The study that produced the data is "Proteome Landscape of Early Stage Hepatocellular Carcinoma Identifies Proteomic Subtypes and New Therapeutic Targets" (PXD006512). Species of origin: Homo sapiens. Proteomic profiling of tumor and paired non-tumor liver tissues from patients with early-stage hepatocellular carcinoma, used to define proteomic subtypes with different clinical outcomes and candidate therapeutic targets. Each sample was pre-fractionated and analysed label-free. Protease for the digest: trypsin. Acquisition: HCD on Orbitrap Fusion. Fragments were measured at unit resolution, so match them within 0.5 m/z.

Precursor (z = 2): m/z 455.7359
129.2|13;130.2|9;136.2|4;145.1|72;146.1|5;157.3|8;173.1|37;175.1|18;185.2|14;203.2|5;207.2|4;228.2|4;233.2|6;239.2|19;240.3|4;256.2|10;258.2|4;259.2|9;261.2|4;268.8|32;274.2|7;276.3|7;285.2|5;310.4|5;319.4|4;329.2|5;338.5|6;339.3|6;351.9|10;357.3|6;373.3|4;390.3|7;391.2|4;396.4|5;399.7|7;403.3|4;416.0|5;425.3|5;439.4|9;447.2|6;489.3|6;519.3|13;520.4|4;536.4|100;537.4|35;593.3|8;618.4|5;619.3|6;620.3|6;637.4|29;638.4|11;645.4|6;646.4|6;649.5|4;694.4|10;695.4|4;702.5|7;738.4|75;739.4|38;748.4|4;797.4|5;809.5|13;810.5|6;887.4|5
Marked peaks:
m/z 175.1: y1
m/z 276.3: y2
m/z 439.4: y3
m/z 536.4: y4
m/z 268.8: y4++
m/z 637.4: y5
m/z 738.4: y6
m/z 809.5: y7
m/z 173.1: b2
m/z 274.2: b3
m/z 157.3: y1-H2O
m/z 258.2: y2-H2O
m/z 259.2: y2-NH3
m/z 519.3: y4-NH3
m/z 619.3: y5-H2O
m/z 256.2: b3-H2O
m/z 357.3: b4-H2O
m/z 145.1: a2
m/z 136.2: immonium Y
m/z 520.4: y4-NH3 iso1
m/z 537.4: y4 iso1
m/z 638.4: y5 iso1
m/z 739.4: y6 iso1
m/z 810.5: y7 iso1
Suggested sequence: TATTPYTR, probability 0.99
Mass error: +1.8 ppm
Share of listed intensity explained: 69%
Measured neutral mass: 909.457 Da
Peptide ends: one end was not made by the enzyme
Order not fixed by the main ion series: none